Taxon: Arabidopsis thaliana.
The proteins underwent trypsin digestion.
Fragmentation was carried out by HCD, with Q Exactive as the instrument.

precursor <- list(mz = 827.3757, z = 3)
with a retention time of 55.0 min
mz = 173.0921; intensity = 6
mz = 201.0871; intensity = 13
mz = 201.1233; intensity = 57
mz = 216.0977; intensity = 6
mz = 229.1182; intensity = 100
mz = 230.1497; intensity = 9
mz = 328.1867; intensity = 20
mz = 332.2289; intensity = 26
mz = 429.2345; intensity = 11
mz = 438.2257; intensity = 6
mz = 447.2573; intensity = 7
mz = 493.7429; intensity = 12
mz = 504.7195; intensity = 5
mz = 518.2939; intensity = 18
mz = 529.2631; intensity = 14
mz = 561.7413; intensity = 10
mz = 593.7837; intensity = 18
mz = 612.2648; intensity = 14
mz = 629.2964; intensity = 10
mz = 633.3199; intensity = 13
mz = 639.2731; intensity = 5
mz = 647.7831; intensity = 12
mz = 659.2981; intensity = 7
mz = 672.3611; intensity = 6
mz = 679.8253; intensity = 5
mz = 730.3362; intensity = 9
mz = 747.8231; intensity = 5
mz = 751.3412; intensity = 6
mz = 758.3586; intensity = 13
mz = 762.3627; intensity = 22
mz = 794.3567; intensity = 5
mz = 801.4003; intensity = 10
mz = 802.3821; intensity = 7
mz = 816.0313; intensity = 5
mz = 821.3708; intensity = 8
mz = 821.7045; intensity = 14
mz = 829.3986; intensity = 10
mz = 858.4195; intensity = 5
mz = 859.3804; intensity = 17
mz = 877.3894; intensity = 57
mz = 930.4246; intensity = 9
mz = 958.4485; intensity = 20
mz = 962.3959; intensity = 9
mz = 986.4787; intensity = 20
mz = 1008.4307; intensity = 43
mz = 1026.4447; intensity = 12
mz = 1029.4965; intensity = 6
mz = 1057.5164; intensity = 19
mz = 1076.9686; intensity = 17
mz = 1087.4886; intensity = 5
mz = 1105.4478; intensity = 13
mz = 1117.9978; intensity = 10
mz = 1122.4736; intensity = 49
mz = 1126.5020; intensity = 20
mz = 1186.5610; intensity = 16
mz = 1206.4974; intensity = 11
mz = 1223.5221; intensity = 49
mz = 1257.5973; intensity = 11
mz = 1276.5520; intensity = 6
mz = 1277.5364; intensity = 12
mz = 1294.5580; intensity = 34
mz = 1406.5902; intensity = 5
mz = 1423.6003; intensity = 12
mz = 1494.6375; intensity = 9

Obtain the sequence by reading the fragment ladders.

A neutral mass of 2479.105 Da follows from the precursor at m/z 827.3757 with charge 3+.

Start at 19.018 (water plus a proton) and follow the y series from the C-terminus:
y? 332.2289: +313.2111 = a gap (residues unknown)
y? 447.2573: +115.0284 = D
y? 518.2939: +71.0366 = A
y? 633.3199: +115.0260 = D
y? 762.3627: +129.0428 = E
y? 877.3894: +115.0267 = D
y? 1008.4307: +131.0413 = M
y? 1122.4736: +114.0429 = N
y? 1223.5221: +101.0485 = T
y? 1294.5580: +71.0359 = A
y? 1423.6003: +129.0423 = E
y? 1494.6375: +71.0372 = A
Gap between the last y ion and the whole peptide (MH+): 985.48 = a gap (residues unknown)

For the b series, read from the N-terminus and start from a proton (1.007):
b2 229.1182: +228.1109 = tentatively D + L/I, or E + V, or M + P, order unknown
b3 328.1867: +99.0685 = V
b4 429.2345: +101.0478 = T
b6 672.3611: +243.1266 = tentatively D + K, or R + S, order unknown
b7 801.4003: +129.0392 = E
b8 858.4195: +57.0192 = G
b9 986.4787: +128.0592 = Q
b10 1057.5164: +71.0377 = A
b11 1186.5610: +129.0446 = E
b12 1257.5973: +71.0363 = A

Together the steps give (228.1109 Da)VT(243.1266 Da)EGQAEATNMDEDAD(313.2111 Da), with each open stretch written as its mass.

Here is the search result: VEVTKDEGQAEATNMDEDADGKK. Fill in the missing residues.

VE accounts for the 228.1109 gap (calc. 228.111).
KD accounts for the 243.1266 gap (calc. 243.122).
GKK accounts for the 313.2111 gap (calc. 313.211).
The peptide's calculated mass is 2479.102 Da.

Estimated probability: 0.99
Matched peaks:
AT internal 173.0921
AE internal 201.0871
a2 201.1233
TN internal 216.0977
b2 229.1182
TK internal 230.1497
b3 328.1867
y3 332.2289
b4 429.2345
y4 447.2573
b9^2 493.7429
y9^2 504.7195
y5 518.2939
b10^2 529.2631
y10^2 561.7413
b11^2 593.7837
y11^2 612.2648
b12^2 629.2964
y6 633.3199
y12-17^2 639.2731
y12^2 647.7831
b6 672.3611
b13^2 679.8253
y14^2 747.8231
y21^3 751.3412
y7 762.3627
y22^3 794.3567
b7 801.4003
precursor-18^3 821.3708
precursor-17^3 821.7045
b8 858.4195
y8-18 859.3804
y8 877.3894
y18^2 962.3959
b9 986.4787
y9 1008.4307
y19^2 1026.4447
b10 1057.5164
y20^2 1076.9686
y10-17 1105.4478
y21-17^2 1117.9978
y10 1122.4736
y21^2 1126.5020
b11 1186.5610
y11-17 1206.4974
y11 1223.5221
b12 1257.5973
y12-18 1276.5520
y12-17 1277.5364
y12 1294.5580
y13 1423.6003
y14 1494.6375